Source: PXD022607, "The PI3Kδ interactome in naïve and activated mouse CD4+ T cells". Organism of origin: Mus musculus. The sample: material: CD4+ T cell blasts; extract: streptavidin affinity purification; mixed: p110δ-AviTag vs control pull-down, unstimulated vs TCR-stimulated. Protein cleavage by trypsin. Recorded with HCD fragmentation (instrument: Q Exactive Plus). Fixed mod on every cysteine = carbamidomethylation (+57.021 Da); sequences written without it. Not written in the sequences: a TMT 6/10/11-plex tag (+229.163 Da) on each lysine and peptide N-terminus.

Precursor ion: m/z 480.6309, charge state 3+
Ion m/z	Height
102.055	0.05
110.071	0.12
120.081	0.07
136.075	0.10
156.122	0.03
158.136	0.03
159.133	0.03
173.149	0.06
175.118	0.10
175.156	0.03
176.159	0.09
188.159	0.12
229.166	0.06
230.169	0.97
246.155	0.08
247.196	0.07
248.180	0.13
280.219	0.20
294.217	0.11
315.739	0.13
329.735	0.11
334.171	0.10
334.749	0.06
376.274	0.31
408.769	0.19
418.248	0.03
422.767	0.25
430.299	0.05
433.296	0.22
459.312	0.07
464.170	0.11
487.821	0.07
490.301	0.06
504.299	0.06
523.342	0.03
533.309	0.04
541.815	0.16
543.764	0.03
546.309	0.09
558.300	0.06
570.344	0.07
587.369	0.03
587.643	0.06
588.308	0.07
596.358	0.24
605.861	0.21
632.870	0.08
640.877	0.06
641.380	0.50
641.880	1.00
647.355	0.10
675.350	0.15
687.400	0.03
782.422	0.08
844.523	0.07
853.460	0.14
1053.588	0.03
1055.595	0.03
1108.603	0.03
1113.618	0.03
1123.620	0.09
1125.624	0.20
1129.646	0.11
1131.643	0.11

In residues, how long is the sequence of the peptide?
The peptide has 7 residues.

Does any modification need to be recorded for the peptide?
No.

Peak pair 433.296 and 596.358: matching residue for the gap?
The distance between the peaks is 163.062, which fits the residue mass of tyrosine (Y), 163.063.

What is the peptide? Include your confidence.
KAGEYGK
Probability: 0.99
Next best: -

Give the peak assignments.
imm(E)	102.055
imm(Y)	136.075
tag ion	230.169
b1++	294.217
b2++	329.735
y1+	376.274
b4++	422.767
y2+	433.296
b5++	504.299
y3+	596.358
y5+	782.422
b4+	844.523
y6+	853.460

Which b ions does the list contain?
b1, b2, b4 and b5.

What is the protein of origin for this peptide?
Exosome complex component 10 (Exosc10, P56960), residues 159 to 165.

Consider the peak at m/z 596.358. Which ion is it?
m/z 596.358 is labelled y3+, which refers to the last 3 residues (YGK), charge 1+.